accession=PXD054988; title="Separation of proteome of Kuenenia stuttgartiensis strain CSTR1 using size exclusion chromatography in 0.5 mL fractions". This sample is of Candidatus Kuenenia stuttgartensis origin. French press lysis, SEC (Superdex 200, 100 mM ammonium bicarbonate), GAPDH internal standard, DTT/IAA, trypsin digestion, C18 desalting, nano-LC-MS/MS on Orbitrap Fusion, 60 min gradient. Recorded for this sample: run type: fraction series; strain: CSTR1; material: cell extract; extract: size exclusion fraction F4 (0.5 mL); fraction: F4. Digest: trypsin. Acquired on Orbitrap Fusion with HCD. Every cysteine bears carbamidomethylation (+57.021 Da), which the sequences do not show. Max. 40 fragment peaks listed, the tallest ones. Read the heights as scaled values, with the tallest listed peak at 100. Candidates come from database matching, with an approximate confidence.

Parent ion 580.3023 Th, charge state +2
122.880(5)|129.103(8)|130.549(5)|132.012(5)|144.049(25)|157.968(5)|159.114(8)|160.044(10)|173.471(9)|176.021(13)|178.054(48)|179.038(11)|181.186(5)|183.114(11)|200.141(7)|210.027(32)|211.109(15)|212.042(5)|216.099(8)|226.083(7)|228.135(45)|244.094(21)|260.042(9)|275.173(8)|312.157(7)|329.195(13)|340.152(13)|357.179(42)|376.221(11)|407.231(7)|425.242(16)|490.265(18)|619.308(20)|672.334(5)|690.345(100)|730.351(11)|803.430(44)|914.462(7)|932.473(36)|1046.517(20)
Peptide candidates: {"INEIAENTGAK": "confident"}
Formula: C48H82N14O19 | Error: +1.7 ppm | Explained intensity: 62% | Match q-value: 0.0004 | From protein: Iron-sulfur cluster-binding protein (KsCSTR_12560, Q1Q0G5) | Position in protein: 103-113 | Organism: Kuenenia stuttgartiensis | Measured neutral mass: 1158.590 Da | Order not fixed by the main ion series: G9-K11
Matched peaks: 275.173 = y3 +GAK, 376.221 = y4 +T, 490.265 = y5 +N, 619.308 = y6 +E, 690.345 = y7 +A, 803.430 = y8 +I, 932.473 = y9 +E, 1046.517 = y10 +N, 228.135 = b2 +IN, 357.179 = b3 +E, 129.103 = y1-H2O, 672.334 = y7-H2O, 914.462 = y9-H2O, 211.109 = b2-NH3, 340.152 = b3-NH3, 200.141 = a2, 216.099 = int. NT, 226.083 = int. NE-H2O, 244.094 = int. NE